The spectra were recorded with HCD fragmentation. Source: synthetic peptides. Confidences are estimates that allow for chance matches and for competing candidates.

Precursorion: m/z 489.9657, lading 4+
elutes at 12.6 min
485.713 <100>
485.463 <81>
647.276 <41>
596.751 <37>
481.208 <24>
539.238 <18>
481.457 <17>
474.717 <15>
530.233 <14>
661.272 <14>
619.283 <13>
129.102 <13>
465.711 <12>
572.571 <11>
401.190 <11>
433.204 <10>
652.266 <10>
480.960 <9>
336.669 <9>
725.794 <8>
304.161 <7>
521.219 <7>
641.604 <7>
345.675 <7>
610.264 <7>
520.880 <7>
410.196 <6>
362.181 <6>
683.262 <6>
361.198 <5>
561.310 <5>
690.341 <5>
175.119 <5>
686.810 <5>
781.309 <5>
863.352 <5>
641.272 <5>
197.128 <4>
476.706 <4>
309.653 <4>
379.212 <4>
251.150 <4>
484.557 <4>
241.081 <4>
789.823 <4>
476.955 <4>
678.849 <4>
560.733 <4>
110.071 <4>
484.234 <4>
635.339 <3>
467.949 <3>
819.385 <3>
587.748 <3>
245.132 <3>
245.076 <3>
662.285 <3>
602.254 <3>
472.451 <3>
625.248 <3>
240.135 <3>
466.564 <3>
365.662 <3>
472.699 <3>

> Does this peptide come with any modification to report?
The answer is no.

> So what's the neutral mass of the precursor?
The value is 1955.834 Da, the product of (m/z − 1.00728) and 4.

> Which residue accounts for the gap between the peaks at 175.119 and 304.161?
The gap equals 129.042 and corresponds to glutamate (E), which has a residue mass of 129.043.

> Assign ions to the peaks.
175.119 y1 +R | 304.161 y2 +E | 433.204 y3 +E | 690.341 y5 +EK | 345.675 y5^2+ | 819.385 y6 +E | 410.196 y6^2+ | 474.717 y7^2+ +E | 539.238 y8^2+ +E | 596.751 y9^2+ +D | 661.272 y10^2+ +E | 725.794 y11^2+ +E | 789.823 y12^2+ +Q | 572.571 y13^3+ +H | 610.264 y14^3+ +L | 379.212 b3 +QLH | 336.669 y5-H2O^2+ | 401.190 y6-H2O^2+ | 465.711 y7-H2O^2+ | 530.233 y8-H2O^2+ | 587.748 y9-H2O^2+ | 652.266 y10-H2O^2+ | 781.309 y12-NH3^2+ | 361.198 b3-H2O | 362.181 b3-NH3 | 245.132 b4-H2O^2+ | 619.283 b5-NH3 | 309.653 b5-H2O^2+ | 863.352 b7-NH3 | 560.733 b9-H2O^2+ | 625.248 b10-H2O^2+ | 485.463 precursor-H2O^4+ | 485.713 precursor-NH3^4+ | 245.076 int(ED) | 251.150 int(LH) | 110.071 Imm-H

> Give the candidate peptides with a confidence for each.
{"QLHQEEDEEEEKEER": "firm, 99%"}

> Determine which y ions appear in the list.
y1, y2, y3, y5, y6, y7, y8, y9, y10, y11, y12, y13 and y14.

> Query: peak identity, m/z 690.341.
What appears at m/z 690.341 is y5, namely the last 5 residues (EKEER), charge 1+.

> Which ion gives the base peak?
The ion precursor-NH3^4+ accounts for m/z 485.713: the whole peptide after loss of ammonia.

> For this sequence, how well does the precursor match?
The m/z should be 489.9659 in theory, so the error is -0.4 ppm.